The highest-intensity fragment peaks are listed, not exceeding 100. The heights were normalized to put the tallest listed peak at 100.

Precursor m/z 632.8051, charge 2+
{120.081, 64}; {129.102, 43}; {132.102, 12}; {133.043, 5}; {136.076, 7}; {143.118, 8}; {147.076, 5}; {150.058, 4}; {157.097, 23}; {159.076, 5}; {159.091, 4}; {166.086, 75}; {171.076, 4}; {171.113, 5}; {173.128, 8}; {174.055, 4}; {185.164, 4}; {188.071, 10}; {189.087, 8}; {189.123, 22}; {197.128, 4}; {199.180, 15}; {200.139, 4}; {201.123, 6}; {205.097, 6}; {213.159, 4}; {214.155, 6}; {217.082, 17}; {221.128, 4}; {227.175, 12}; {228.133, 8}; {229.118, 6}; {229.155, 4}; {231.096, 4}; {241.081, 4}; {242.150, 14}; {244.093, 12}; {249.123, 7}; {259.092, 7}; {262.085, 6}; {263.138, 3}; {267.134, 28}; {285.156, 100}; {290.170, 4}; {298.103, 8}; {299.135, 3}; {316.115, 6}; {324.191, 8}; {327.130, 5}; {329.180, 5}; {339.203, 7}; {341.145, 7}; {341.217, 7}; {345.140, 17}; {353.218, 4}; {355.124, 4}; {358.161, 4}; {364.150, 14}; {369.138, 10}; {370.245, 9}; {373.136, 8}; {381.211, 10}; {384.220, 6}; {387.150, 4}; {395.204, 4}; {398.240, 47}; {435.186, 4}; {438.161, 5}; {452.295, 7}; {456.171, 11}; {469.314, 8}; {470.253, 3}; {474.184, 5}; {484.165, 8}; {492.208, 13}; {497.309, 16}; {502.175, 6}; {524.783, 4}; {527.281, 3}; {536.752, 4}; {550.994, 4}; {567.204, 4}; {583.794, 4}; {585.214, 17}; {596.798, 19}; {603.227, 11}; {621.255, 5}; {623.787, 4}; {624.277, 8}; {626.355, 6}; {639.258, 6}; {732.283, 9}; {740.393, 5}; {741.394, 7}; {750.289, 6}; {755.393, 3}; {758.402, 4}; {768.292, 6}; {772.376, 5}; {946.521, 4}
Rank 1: GVQLVEEGADTF (99%)
Mods: none; Molecular formula: C55H85N13O21; Precursor mass error: -2.1 ppm; Explained intensity: 62%; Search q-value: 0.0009; Protein's organism: Homo sapiens; Neutral mass: 1263.596 Da; Order taken from the database: G1-V2, G8-D10
Fragment matches: 120.081 imm(F), 129.102 a2, 157.097 b2, 166.086 y1, 185.164 internal-LV-28, 189.087 internal-DT-28, 200.139 internal-VQ-28, 201.123 internal-VE-28, 213.159 internal-LV, 214.155 internal-QL-28, 217.082 internal-DT, 228.133 internal-VQ, 229.118 internal-VE, 231.096 internal-EE-28, 241.081 internal-EE-18, 242.150 internal-QL, 244.093 internal-GAD, 249.123 y2-18, 259.092 internal-EE, 267.134 y2, 285.156 b3, 298.103 internal-EEG-18, 316.115 internal-EEG, 341.217 internal-VQL, 345.140 internal-GADT, 358.161 internal-VEE, 364.150 y3-18, 370.245 a4, 373.136 internal-EGAD, 381.211 b4-17, 387.150 internal-EEGA, 398.240 b4, 435.186 y4-18, 469.314 a5, 492.208 y5-18, 497.309 b5, 621.255 y6-18, 626.355 b6, 639.258 y6, 750.289 y7-18, 755.393 b7

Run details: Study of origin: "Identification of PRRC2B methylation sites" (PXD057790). The sample analysed here came from Homo sapiens. Conditions of this sample: strain: HEK 293T; extract: chymotrypsin digest. Proteolysis: chymotrypsin. The instrument was Q Exactive, and the fragmentation method was HCD.